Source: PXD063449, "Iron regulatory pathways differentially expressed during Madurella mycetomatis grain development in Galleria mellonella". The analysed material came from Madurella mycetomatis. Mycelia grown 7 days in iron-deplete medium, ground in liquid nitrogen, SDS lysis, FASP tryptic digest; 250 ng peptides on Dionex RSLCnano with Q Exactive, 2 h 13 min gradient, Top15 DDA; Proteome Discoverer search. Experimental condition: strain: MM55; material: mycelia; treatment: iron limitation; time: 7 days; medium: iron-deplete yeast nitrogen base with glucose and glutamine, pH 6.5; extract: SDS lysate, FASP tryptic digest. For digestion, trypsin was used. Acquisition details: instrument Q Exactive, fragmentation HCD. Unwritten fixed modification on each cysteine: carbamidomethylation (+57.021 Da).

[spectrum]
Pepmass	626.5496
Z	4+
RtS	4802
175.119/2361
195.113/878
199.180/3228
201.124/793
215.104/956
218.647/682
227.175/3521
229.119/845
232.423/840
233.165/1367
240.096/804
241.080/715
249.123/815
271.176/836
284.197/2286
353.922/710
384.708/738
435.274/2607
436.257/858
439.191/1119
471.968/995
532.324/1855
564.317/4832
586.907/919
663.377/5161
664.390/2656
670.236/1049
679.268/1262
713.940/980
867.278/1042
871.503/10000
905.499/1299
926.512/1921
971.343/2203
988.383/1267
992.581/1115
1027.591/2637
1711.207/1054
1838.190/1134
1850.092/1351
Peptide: SDVHGCDEAKEELQELVEFLR, probability 90%
PTMs: only the fixed ones; Theoretical neutral mass: 2502.1697 Da; Precursor error: -0.1 ppm; Source protein: Mitochondrial inner membrane i-AAA protease supercomplex subunit YME1 (MMYC01_207680, A0A175W0X4); Position in protein: 370-390; Neutral mass: 2502.169 Da; Residues the ladder does not order: S1-H4, G5-A9, K10-E12, L13-Q14, E15-L16, F19-L20
Marked peaks:
y1 175.119
y3 435.274
y4 564.317
y5 663.377
y7 905.499
b4 439.191
b9 971.343
b12²⁺ 679.268
y2-NH3 271.176